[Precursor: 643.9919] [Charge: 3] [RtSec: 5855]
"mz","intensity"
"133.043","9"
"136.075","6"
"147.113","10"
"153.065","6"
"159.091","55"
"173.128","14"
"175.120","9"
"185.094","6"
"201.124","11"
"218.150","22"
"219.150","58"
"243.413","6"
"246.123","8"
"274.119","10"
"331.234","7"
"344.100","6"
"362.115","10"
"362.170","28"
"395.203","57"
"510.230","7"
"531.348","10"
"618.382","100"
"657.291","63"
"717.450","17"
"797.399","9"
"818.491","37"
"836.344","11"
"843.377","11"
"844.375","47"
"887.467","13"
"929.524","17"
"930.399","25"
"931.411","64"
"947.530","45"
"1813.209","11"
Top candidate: VFDLC[+57.0215]NSFETVSSLLAK (99%)
Elemental formula: C86H136N20O28S
Calculated monoisotopic mass: 1928.9554 Da
Bond coverage: 8 of 16
Precursor neutral mass: 1928.954 Da
Stretches of unproven order: V1-D3, L4-E9, S13-L14
Ions assigned: [(133.043, "immonium C(cam)"), (147.113, "y1"), (201.124, "y2-NH3"), (218.150, "y2"), (219.150, "a2"), (274.119, "internal LC[+57.0215]"), (331.234, "y3"), (344.100, "internal C[+57.0215]NS-H2O"), (362.115, "internal C[+57.0215]NS"), (362.170, "b3"), (531.348, "y5"), (618.382, "y6"), (717.450, "y7"), (818.491, "y8"), (929.524, "y9-H2O")]

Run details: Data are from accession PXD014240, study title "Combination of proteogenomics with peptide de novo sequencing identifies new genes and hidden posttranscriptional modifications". Organism of origin: Sordaria macrospora. The sample: strain: R19027 (wild type); genotype: wild type; genome: PRJNA391581; material: mycelium; time: 7 days; medium: BMM liquid medium; method: trypsin digestion, pH 8. Enzyme: trypsin.